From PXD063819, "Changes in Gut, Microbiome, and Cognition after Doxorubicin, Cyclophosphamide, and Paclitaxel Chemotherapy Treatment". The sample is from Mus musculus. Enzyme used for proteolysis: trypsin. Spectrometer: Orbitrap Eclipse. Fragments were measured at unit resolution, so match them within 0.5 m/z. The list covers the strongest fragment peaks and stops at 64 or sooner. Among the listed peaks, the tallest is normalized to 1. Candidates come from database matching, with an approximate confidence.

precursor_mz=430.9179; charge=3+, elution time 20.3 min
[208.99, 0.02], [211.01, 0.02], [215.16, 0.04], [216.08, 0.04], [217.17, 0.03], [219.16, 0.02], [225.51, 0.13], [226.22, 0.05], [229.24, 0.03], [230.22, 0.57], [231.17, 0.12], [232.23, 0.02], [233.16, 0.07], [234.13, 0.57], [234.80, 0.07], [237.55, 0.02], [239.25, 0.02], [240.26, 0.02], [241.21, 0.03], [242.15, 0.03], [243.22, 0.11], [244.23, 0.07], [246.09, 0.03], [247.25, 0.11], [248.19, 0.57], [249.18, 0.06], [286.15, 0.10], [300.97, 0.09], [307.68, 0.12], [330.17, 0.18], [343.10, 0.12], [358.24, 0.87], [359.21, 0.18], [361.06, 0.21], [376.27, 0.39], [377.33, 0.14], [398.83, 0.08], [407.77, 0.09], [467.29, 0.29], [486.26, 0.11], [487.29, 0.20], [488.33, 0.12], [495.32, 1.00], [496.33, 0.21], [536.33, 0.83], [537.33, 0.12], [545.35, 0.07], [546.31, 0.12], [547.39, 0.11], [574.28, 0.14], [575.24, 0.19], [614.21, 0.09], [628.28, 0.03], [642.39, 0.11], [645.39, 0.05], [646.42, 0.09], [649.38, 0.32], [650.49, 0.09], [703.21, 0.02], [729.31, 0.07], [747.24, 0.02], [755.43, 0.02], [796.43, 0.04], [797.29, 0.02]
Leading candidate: [TMT6plex]-GAHFC[Carbamidomethyl]LK[TMT6plex]
Confidence in the match: 0.55
Fragment ions:
b3++ 248.19
a2 330.17
b2 358.24
b2 13C 359.21
y1 376.27
y1 13C 377.33
y4++ 398.83
y5++ or a3 467.29
b3 495.32
b3 13C 496.33
b4 642.39
y3 649.38
y3 13C 650.49
y4 796.43
y4 13C 797.29